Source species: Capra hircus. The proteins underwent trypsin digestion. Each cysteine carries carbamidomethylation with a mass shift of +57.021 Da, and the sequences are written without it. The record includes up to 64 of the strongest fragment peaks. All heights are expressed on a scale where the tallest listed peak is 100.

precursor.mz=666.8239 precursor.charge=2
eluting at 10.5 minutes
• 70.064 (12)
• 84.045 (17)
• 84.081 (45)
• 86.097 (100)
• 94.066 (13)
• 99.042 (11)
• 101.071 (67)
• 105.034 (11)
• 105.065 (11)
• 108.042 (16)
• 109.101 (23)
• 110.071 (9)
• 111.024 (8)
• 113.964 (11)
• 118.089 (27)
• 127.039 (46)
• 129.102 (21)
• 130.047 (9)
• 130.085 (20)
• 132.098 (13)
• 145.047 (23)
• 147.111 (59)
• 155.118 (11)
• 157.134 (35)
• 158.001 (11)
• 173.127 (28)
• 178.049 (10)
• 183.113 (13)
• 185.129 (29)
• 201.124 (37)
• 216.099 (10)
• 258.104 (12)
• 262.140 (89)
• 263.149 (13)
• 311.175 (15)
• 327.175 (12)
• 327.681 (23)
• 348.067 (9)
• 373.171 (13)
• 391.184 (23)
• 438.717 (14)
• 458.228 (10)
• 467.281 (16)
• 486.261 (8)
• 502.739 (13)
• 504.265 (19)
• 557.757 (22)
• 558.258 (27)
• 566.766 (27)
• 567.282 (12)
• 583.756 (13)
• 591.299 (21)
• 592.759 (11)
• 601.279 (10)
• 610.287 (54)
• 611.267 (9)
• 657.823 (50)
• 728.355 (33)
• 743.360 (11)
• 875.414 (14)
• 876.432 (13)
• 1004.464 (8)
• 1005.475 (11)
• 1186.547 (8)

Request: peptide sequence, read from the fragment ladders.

Converting the precursor at m/z 666.8239 (2+) to neutral mass gives 1331.633 Da.

Reading the y ions from the C-terminus, with water plus a proton (19.018) as the start:
y1 147.111: +128.093 = K
y2 262.140: +115.029 = D
y3 391.184: +129.044 = E
y4 504.265: +113.081 = L/I
y5 591.299: +87.034 = S
y6 728.355: +137.056 = H
y7 875.414: +147.059 = F
y8 1004.464: +129.050 = E
Between the last y ion and the whole peptide (MH+): 328.18 = a gap (residues unknown)

b series | from N-terminus | start H+ (1.007):
b2 201.124: +200.117 = a gap that fits L/I + S, or T + V (order open)
b4 458.228: +257.104 = a gap that fits A + W, or E + Q (order open)
b 1186.547: +728.319 = a gap (residues unknown)
From the final b ion to the full peptide (MH+, water subtracted): 128.08 = K

Across the two ladders, b 201.124 to the complement of y 1004.464: 128.06 = Q

Combined: [200.117 Da]QEFHSLEDK. These steps give only the mass of each gap. Any L could be I.

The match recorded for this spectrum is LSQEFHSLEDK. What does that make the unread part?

LS weighs 200.116, for the gap of 200.117.
Total: 1331.636 Da calculated, 1331.633 Da from the precursor.

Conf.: almost certain, 99%
Peak identities: E-H2O immonium at 84.045; K-NH3 immonium at 84.081; L/I immonium at 86.097; Q immonium at 101.071; H immonium at 110.071; y1-H2O+ at 129.102; y1-NH3+ at 130.085; y1+ at 147.111; a2+ at 173.127; b2-H2O+ at 183.113; b2+ at 201.124; internal SQ at 216.099; y2+ at 262.140; b3-H2O+ at 311.175; y3-H2O+ at 373.171; y3+ at 391.184; b4+ at 458.228; y4-H2O+ at 486.261; y8++ at 502.739; y4+ at 504.265; y9-H2O++ at 557.757; y9-NH3++ at 558.258; y9++ at 566.766; y5+ at 591.299; y10-H2O++ at 601.279; y10++ at 610.287; parent-H2O++ at 657.823; y6+ at 728.355; y7+ at 875.414; y8+ at 1004.464; b10+ at 1186.547